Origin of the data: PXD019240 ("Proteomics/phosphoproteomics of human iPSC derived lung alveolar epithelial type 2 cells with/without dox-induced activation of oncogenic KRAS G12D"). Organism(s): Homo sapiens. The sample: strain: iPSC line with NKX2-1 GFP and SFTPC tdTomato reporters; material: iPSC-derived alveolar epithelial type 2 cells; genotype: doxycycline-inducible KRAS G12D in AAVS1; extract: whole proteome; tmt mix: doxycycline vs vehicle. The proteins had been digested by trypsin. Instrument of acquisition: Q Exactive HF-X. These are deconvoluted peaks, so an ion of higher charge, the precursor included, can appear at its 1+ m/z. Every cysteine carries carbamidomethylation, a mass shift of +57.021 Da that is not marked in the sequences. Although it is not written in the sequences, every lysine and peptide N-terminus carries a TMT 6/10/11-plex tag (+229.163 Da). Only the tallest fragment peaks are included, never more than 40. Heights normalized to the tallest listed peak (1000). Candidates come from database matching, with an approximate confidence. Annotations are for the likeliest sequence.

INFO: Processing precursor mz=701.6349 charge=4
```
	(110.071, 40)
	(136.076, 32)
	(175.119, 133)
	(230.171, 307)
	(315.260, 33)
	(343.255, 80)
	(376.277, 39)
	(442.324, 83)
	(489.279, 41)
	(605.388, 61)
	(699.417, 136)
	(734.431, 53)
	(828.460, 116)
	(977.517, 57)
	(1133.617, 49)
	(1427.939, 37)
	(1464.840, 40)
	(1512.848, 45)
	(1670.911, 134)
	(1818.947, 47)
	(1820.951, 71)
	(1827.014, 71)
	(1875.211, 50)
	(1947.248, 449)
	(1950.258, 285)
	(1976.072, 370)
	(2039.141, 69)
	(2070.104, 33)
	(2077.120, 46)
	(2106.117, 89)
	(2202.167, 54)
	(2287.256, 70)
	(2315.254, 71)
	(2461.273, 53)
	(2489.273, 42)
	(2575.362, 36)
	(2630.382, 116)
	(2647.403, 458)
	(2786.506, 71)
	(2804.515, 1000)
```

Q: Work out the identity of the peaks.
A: 1976.07 [b12+], 230.17 [tag ion], 699.42 [y6+], 1670.91 [y12+], 175.12 [y1+], 828.46 [y7+], 442.32 [b2+], 343.26 [b1+], 2315.25 [b15+], 1827.01 [y13+], 2287.26 [a15+], 605.39 [b3+], 977.52 [b6+], 2202.17 [b14+], 734.43 [b4+], 2461.27 [y18+], 1133.62 [b7+], 489.28 [y4+], 315.26 [a1+], 2070.10 [y15+], 136.08 [Imm-Y]

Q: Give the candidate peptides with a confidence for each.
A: LVYEQDRPLKCDEPILSNR
How sure: very strong